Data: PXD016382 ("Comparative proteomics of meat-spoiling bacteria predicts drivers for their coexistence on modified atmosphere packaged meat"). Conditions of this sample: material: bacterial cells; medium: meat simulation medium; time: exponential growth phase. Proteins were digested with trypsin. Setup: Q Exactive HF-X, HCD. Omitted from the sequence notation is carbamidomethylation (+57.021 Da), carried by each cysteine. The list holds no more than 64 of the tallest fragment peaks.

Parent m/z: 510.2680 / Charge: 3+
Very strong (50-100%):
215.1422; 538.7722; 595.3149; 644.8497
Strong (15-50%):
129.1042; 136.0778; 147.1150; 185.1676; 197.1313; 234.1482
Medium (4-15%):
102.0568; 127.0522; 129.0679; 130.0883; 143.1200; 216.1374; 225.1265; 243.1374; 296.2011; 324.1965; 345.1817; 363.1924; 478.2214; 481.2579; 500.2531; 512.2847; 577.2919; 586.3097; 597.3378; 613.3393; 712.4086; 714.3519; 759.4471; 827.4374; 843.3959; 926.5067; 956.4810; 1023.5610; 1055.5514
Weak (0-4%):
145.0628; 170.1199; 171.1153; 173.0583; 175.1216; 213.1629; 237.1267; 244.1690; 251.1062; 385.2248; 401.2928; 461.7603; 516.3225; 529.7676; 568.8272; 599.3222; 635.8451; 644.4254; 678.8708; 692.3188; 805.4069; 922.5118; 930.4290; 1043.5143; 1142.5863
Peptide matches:
1. GDYGITYDKDILR | 0.90
Modified residues: none
Elemental formula: C68H105N17O23
Theoretical neutral mass: 1527.7569 Da
Precursor mass error: +16.5 ppm
Explained intensity: 11%
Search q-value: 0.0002
Protein match: DUF1846 domain-containing protein (BTBSAS_50129, A0A1D2LNM7)
Position in protein: 84-96
Organism: Brochothrix thermosphacta
Observed mass: 1527.782 Da
Fragment matches: 175.1216 y1 +R, 401.2928 y3 +IL, 516.3225 y4 +D, 759.4471 y6 +DK, 922.5118 y7 +Y, 461.7603 y7 2+, 1023.5610 y8 +T, 512.2847 y8 2+, 568.8272 y9 2+ +I, 597.3378 y10 2+ +G, 678.8708 y11 2+ +Y, 173.0583 b2 +GD, 145.0628 a2, 136.0778 imm Y
Another precursor seems to contribute: EIVIDRLDVDESK/3 at m/z 510.95, with 147.1150 y1, 234.1482 y2, 243.1374 b2, 363.1924 y3, 478.2214 y4, 577.2919 y5, 692.3188 y6, 805.4069 y7